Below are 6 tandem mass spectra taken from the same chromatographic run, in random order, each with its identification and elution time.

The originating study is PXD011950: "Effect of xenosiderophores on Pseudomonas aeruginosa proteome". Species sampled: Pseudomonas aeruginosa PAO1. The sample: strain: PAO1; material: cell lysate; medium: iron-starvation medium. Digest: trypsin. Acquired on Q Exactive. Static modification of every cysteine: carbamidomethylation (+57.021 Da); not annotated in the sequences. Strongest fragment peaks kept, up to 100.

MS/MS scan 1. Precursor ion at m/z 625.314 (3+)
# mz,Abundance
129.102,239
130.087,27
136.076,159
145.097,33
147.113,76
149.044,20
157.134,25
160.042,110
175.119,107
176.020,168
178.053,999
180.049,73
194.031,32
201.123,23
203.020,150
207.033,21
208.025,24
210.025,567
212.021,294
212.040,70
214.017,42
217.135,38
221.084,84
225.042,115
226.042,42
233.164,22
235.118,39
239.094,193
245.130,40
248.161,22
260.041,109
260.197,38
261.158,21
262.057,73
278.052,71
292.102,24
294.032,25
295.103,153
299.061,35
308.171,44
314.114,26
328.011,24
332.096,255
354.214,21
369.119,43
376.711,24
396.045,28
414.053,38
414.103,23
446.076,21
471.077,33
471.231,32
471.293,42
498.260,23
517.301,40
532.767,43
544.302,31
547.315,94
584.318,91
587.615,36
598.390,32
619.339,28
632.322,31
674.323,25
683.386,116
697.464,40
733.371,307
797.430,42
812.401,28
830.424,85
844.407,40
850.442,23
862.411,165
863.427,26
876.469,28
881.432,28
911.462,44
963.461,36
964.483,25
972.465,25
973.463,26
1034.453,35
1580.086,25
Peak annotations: 147.113 y(1) +K, 260.197 y(2) +L, 517.301 y(4) +EQ, 632.322 y(5) +D, 733.371 y(6) +T, 862.411 y(7) +E, 963.461 y(8) +T, 308.171 b(3) +GLH, 471.231 b(4) +Y, 584.318 b(5) +L, 683.386 b(6) +V, 797.430 b(7) +N, 129.102 y(1)-H2O, 130.087 y(1)-NH3, 844.407 y(7)-H2O, 136.076 imm Y
Ranked matches:
1. GLHYLVNNTETDEQLK, 0.99
RT (min): 87.1

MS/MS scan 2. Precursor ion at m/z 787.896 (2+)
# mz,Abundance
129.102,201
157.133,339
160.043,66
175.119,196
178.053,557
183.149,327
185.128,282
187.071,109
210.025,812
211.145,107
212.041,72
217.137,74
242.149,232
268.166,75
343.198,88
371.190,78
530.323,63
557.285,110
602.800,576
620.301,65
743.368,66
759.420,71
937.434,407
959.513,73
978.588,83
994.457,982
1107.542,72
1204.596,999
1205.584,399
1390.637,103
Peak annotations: 175.119 y(1) +R, 620.301 y(5), 937.434 y(8) +PGY, 994.457 y(9) +G, 1107.542 y(10) +I, 1204.596 y(11) +P, 602.800 y(11)²⁺, 185.128 b(2) +AI, 242.149 b(3) +G, 371.190 b(4) +E, 743.368 y(14)-H2O²⁺, 157.133 a(2), 343.198 a(4), 183.149 int(PI-CO), 187.071 int(GE), 211.145 int(PI), 268.166 int(PIG)
Ranked matches:
1. AIGEPIGPGYTTENR, 0.99
RT (min): 72.7

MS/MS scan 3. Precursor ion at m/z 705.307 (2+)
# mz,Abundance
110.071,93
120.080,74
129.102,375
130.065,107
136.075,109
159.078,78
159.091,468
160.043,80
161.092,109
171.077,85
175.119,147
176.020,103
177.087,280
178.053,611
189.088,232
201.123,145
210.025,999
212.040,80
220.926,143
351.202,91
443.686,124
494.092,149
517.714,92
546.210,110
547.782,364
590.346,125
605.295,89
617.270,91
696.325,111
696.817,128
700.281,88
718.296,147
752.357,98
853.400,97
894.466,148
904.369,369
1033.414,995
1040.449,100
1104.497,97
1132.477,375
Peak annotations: 177.087 y(2) +SA, 546.210 b(4), 718.296 b(6) +AT, 904.369 b(7) +W, 1033.414 b(8) +E, 1132.477 b(9) +V, 617.270 b(10)²⁺ +T, 159.078 y(2)-H2O, 700.281 b(6)-H2O, 443.686 b(7)-H2O²⁺, 159.091 imm W
Ranked matches:
1. NRCDATWEVTSA, 0.99
RT (min): 73.0

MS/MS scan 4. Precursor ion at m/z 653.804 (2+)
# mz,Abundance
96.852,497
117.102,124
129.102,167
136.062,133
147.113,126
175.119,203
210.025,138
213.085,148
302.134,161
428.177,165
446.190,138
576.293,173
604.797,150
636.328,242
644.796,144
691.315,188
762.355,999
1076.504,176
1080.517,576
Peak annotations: 175.119 y(1) +R, 576.293 y(4) +HTY, 691.315 y(5) +D, 762.355 y(6) +A, 1076.504 y(9) +TNV, 446.190 b(4), 213.085 b(2)-H2O, 428.177 b(4)-H2O, 644.796 parent-H2O²⁺
Ranked matches:
1. ETTNVADHTYR, 0.99
RT (min): 37.8

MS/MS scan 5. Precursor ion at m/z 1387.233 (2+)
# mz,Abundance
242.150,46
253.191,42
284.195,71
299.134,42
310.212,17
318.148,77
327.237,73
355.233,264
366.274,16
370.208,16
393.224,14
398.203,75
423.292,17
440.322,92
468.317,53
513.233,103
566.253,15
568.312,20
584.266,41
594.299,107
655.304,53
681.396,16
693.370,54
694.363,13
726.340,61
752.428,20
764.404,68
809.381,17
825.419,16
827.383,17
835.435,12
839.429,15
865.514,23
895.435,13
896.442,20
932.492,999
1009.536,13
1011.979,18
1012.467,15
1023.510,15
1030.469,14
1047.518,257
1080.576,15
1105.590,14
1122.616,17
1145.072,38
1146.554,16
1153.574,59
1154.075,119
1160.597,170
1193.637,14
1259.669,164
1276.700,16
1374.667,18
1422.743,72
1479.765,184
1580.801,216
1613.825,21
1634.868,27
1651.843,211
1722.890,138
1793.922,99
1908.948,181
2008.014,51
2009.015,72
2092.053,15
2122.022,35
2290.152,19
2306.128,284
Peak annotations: 393.224 y(3) +AFR, 594.299 y(5) +SN, 693.370 y(6) +V, 764.404 y(7) +A, 835.435 y(8) +A, 932.492 y(9) +P, 1047.518 y(10) +D, 1160.597 y(11) +I, 1259.669 y(12) +V, 1422.743 y(13) +Y, 1479.765 y(14) +G, 1580.801 y(15) +T, 1651.843 y(16) +A, 1722.890 y(17) +A, 1793.922 y(18) +A, 1908.948 y(19) +D, 2008.014 y(20) +V, 2122.022 y(21) +N, 2306.128 y(23) +PS, 1153.574 y(23)²⁺, 355.233 b(4), 468.317 b(5) +L, 865.514 b(9), 1122.616 b(12) +DAA, 1193.637 b(13) +A, 1613.825 b(17), 1145.072 y(23)-NH3²⁺, 1105.590 b(12)-NH3, 1276.700 b(14)-H2O, 327.237 a(4), 440.322 a(5), 242.150 int(AIG), 284.195 int(IGL), 299.134 int(PSN), 398.203 int(PSNV), 513.233 int(PSNVD), 584.266 int(PSNVDA), 1154.075 y(23)²⁺ isotope, 2009.015 y(20) isotope
Ranked matches:
1. LAIGLPSNVDAAATGYVIDPAAVSNAFR, 0.98
RT (min): 124.7

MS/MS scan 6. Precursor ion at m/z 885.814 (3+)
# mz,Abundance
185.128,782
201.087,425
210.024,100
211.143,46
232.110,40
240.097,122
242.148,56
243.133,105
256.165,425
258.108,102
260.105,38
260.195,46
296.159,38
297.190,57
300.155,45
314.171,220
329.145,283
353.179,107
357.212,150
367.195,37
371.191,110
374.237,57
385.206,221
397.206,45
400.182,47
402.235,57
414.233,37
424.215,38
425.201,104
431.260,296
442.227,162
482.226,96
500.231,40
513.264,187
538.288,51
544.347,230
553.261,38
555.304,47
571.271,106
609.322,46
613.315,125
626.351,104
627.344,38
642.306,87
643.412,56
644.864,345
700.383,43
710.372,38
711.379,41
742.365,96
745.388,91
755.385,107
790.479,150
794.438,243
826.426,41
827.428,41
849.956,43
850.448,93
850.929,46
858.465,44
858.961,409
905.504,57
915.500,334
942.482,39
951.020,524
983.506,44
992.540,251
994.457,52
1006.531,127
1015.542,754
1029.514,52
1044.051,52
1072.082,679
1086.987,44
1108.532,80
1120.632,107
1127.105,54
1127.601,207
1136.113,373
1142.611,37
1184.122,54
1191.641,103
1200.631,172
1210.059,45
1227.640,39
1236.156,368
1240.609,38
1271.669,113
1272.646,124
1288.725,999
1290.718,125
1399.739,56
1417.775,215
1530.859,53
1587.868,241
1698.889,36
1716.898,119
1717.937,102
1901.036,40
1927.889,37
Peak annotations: 260.195 y(2) +IK, 374.237 y(3) +N, 431.260 y(4) +G, 544.347 y(5) +I, 643.412 y(6) +V, 790.479 y(7) +F, 905.504 y(8) +D, 992.540 y(9) +S, 1120.632 y(10) +K, 1288.725 y(12) +PA, 644.864 y(12)²⁺, 1417.775 y(13) +E, 1530.859 y(14) +L, 1587.868 y(15) +G, 794.438 y(15)²⁺, 1716.898 y(16) +E, 858.961 y(16)²⁺, 915.500 y(17)²⁺ +L, 1901.036 y(18) +A, 951.020 y(18)²⁺, 1015.542 y(19)²⁺ +E, 1072.082 y(20)²⁺ +L, 1136.113 y(21)²⁺ +Q, 1200.631 y(22)²⁺ +E, 1236.156 y(23)²⁺ +A, 185.128 b(2) +AL, 256.165 b(3) +A, 385.206 b(4) +E, 513.264 b(5) +Q, 626.351 b(6) +L, 755.385 b(7) +E, 826.426 b(8) +A, 357.212 y(3)-NH3, 414.233 y(4)-NH3, 1399.739 y(13)-H2O, 700.383 y(13)-H2O²⁺, 1698.889 y(16)-H2O, 849.956 y(16)-H2O²⁺, 850.448 y(16)-NH3²⁺, 1006.531 y(19)-H2O²⁺, 1127.105 y(21)-H2O²⁺, 1127.601 y(21)-NH3²⁺, 1227.640 y(23)-NH3²⁺, 367.195 b(4)-H2O, 609.322 b(6)-NH3, 201.087 int(AE), 240.097 int(EQ-H2O), 242.148 int(QL), 243.133 int(LE), 258.108 int(EQ), 296.159 int(LAE-H2O), 297.190 int(PAK), 300.155 int(LEG), 314.171 int(LAE), 329.145 int(AEQ), 353.179 int(EQL-H2O), 371.191 int(EQL), 397.206 int(GLEP), 442.227 int(LAEQ), 500.231 int(EQLE), 827.428 b(8) isotope
Ranked matches:
1. ALAEQLEALEGLEPAKSDFVIGNIK, 0.99
RT (min): 125.5